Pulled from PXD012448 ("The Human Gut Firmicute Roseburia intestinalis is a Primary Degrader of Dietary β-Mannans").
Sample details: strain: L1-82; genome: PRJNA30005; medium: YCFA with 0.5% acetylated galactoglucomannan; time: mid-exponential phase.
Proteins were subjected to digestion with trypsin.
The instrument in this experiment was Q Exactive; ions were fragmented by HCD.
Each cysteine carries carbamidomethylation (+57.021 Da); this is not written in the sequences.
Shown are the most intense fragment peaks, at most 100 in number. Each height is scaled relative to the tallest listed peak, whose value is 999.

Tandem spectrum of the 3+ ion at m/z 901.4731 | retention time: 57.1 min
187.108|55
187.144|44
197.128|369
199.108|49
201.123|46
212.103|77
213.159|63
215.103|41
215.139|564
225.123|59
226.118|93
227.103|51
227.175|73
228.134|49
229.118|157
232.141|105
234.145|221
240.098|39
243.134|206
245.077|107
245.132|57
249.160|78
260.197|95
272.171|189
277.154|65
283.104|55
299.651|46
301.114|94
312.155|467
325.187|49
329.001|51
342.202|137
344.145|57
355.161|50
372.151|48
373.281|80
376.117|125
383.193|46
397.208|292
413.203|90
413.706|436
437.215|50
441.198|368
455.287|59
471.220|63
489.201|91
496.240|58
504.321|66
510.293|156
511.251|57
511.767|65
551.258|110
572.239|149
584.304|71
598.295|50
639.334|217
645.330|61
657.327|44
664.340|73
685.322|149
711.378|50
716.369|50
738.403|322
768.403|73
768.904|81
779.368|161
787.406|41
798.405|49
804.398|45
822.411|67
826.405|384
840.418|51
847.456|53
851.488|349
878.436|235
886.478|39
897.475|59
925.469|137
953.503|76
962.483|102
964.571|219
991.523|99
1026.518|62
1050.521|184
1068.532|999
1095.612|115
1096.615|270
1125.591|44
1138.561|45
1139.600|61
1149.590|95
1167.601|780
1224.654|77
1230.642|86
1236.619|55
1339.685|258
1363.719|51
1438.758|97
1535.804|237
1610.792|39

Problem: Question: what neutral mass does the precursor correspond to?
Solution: 2701.397 Da, i.e. (m/z − 1.00728) × 3.

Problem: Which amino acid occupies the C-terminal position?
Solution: Lysine, K.

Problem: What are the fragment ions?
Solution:
| m/z | ion |
|---|---|
| 234.145 | y(2) +SK |
| 397.208 | y(3) +Y |
| 199.108 | y(3)²⁺ |
| 510.293 | y(4) +L |
| 639.334 | y(5) +E |
| 738.403 | y(6) +V |
| 851.488 | y(7) +I |
| 964.571 | y(8) +L |
| 1095.612 | y(9) +M |
| 1224.654 | y(10) +E |
| 1339.685 | y(11) +D |
| 1438.758 | y(12) +V |
| 1535.804 | y(13) +P |
| 768.403 | y(13)²⁺ |
| 1230.642 | y(21)²⁺ |
| 243.134 | b(2) +EL |
| 840.418 | b(7) |
| 953.503 | b(8) +I |
| 1068.532 | b(9) +D |
| 1167.601 | b(10) +V |
| 584.304 | b(10)²⁺ |
| 1363.719 | b(12) +PV |
| 804.398 | b(14)²⁺ +DE |
| 225.123 | b(2)-H2O |
| 822.411 | b(7)-H2O |
| 1050.521 | b(9)-H2O |
| 1149.590 | b(10)-H2O |
| 215.139 | a(2) |
| 1139.600 | a(10) |
| 187.108 | DV-CO internal |
| 197.128 | VP internal |
| 201.123 | ID-CO internal |
| 213.159 | IV internal |
| 215.103 | DV internal |
| 227.175 | LI internal |
| 229.118 | ID internal |
| 245.077 | DE internal |
| 245.132 | ML internal |
| 249.160 | LY-CO internal |
| 277.154 | LY internal |
| 312.155 | DVP internal |
| 342.202 | IVE internal |
| 344.145 | VDE internal |
| 376.117 | DEM internal |
| 441.198 | PVDE internal |
| 455.287 | LIVE internal |
| 489.201 | DEML internal |
| 572.239 | PVDEM internal |
| 598.295 | PSREQ internal |
| 685.322 | PVDEML internal |
| 711.378 | PSREQI internal |
| 768.904 | y(13)²⁺ M+1 |

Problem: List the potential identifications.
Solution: ELPSREQIDVPVDEMLIVELYSK - 0.99

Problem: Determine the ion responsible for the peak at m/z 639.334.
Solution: That's y(5) at m/z 639.334, in other words the last 5 residues (ELYSK), charge 1+.

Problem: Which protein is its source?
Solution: Small ribosomal subunit protein uS4 (rpsD, C7GCX6), residues 175 to 197.

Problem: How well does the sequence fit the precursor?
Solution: Taking 901.4701 as the calculated m/z, the error equals +3.3 ppm.

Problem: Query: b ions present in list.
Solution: b2, b7, b8, b9, b10, b12 and b14.